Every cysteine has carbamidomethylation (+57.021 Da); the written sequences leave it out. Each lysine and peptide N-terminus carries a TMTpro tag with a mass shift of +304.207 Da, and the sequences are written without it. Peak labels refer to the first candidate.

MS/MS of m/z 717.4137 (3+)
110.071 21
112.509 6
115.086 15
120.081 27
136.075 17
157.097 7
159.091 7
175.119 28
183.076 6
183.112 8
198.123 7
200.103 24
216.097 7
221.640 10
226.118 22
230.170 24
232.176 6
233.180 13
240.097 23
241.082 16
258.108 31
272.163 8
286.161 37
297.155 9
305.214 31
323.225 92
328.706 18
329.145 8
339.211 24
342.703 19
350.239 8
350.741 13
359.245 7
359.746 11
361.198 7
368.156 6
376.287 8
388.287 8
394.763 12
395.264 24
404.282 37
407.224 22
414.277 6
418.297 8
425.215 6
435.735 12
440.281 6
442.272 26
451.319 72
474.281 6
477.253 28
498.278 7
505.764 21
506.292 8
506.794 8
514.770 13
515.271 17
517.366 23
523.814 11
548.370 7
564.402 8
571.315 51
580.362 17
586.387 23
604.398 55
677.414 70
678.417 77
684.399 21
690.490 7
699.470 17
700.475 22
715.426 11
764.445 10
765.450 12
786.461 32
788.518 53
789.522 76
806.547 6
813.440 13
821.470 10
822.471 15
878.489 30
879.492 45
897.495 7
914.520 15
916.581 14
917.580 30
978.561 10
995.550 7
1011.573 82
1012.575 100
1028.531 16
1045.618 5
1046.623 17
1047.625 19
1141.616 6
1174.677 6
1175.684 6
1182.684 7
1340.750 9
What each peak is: 451.319 y1, 580.362 y2, 677.414 y3, 339.211 y3++, 764.445 y4, 821.470 y5, 878.489 y6, 404.282 b1, 517.366 b2, 604.398 b3, 788.518 b5, 916.581 b6, 1045.618 b7, 586.387 b3-H2O, 699.470 b4-H2O, 376.287 a1, 329.145 int(AQE), 305.214 whole tag
Candidate peptides:
1. VLSLAQEQVGGSPEK	0.99
Modifications: only the fixed ones | Calculated mass: 2149.2240 Da | Mass error: -2.2 ppm | Share of listed intensity explained: 25% | Cleavages seen: 12 of 14 | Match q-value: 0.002 | Neutral mass: 2149.219 Da | Order taken from the database: L4-A5, Q8-V9

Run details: Biological source: Homo sapiens. Protease for the digest: trypsin. Peptides were fragmented with HCD and the spectra were recorded on Orbitrap Exploris 480.